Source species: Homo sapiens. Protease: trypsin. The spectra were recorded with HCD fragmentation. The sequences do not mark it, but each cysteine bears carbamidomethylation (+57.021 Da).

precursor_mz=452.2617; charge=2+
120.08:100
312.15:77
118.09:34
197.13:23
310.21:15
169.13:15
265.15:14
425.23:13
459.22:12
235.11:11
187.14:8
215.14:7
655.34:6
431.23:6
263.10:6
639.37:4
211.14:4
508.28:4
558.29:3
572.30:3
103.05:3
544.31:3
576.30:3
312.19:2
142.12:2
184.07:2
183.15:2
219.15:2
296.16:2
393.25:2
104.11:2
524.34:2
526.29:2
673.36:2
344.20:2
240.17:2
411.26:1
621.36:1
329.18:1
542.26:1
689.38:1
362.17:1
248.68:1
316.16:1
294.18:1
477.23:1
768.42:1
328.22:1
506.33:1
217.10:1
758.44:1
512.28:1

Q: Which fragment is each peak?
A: 118.09 [y1 +V], 265.15 [y2 +F], 576.30 [y5 +PVD], 689.38 [y6 +L], 215.14 [b2 +IT], 328.22 [b3 +L], 524.34 [b5 +PV], 639.37 [b6 +D], 362.17 [y3-H2O], 558.29 [y5-H2O], 197.13 [b2-H2O], 310.21 [b3-H2O], 506.33 [b5-H2O], 621.36 [b6-H2O], 768.42 [b7-H2O], 187.14 [a2], 183.15 [internal LP-CO], 211.14 [internal LP], 235.11 [internal DF-CO], 263.10 [internal DF], 312.15 [internal PVD], 411.26 [internal TLPV], 459.22 [internal PVDF], 120.08 [immonium F]

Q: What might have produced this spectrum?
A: ITLPVDFV - confident, 98%

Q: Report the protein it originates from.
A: Phosphoglycerate kinase 1 (PGK1, P00558), residues 280 to 287.

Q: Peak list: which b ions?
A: b2, b3, b5 and b6.